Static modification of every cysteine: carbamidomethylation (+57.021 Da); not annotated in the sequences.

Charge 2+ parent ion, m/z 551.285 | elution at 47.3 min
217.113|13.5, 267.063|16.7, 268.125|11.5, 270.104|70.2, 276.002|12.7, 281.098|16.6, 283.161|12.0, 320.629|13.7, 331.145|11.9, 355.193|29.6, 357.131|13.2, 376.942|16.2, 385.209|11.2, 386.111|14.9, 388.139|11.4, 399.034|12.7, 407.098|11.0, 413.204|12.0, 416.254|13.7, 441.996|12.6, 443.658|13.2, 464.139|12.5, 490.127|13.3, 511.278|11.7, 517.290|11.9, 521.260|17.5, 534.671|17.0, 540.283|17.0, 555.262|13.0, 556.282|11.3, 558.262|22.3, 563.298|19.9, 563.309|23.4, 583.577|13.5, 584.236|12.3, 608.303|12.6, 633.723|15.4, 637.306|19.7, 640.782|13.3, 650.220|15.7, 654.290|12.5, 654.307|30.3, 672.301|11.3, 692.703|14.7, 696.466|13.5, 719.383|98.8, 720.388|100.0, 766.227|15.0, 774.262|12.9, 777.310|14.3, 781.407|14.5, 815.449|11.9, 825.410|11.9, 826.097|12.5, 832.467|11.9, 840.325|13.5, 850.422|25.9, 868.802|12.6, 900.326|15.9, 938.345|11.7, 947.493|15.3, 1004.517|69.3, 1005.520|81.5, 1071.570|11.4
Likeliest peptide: PGDLGVDLTSK
Certainty: near certain, 99%
Next best: none
Modified residues: none | Share of listed intensity explained: 36% | Residues whose order the peaks leave open: G5-V6, L8-K11
Fragment ions:
217.113|13.5 [y2-NH3], 267.063|16.7 [?], 268.125|11.5 [?], 270.104|70.2 [b3], 276.002|12.7 [?], 281.098|16.6 [?], 283.161|12.0 [?], 320.629|13.7 [?], 331.145|11.9 [?], 355.193|29.6 [?], 357.131|13.2 [?], 376.942|16.2 [?], 385.209|11.2 [?], 386.111|14.9 [?], 388.139|11.4 [?], 399.034|12.7 [?], 407.098|11.0 [?], 413.204|12.0 [?], 416.254|13.7 [?], 441.996|12.6 [?], 443.658|13.2 [?], 464.139|12.5 [?], 490.127|13.3 [?], 511.278|11.7 [?], 517.290|11.9 [?], 521.260|17.5 [b6-H2O], 534.671|17.0 [?], 540.283|17.0 [?], 555.262|13.0 [?], 556.282|11.3 [?], 558.262|22.3 [?], 563.298|19.9 [?], 563.309|23.4 [y5], 583.577|13.5 [?], 584.236|12.3 [?], 608.303|12.6 [?], 633.723|15.4 [?], 637.306|19.7 [?], 640.782|13.3 [?], 650.220|15.7 [?], 654.290|12.5 [?], 654.307|30.3 [b7], 672.301|11.3 [?], 692.703|14.7 [?], 696.466|13.5 [?], 719.383|98.8 [y7], 720.388|100.0 [?], 766.227|15.0 [?], 774.262|12.9 [?], 777.310|14.3 [?], 781.407|14.5 [?], 815.449|11.9 [y8-NH3], 825.410|11.9 [?], 826.097|12.5 [?], 832.467|11.9 [y8], 840.325|13.5 [?], 850.422|25.9 [b9-H2O], 868.802|12.6 [?], 900.326|15.9 [?], 938.345|11.7 [?], 947.493|15.3 [y9], 1004.517|69.3 [y10], 1005.520|81.5 [y10 isotope], 1071.570|11.4 [?]

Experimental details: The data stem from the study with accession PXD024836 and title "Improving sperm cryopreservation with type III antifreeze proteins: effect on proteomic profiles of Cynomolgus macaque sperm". Sample conditions: organism: Macaca fascicularis; material: sperm. Protein digestion was performed with trypsin. Source instrument: timsTOF Pro.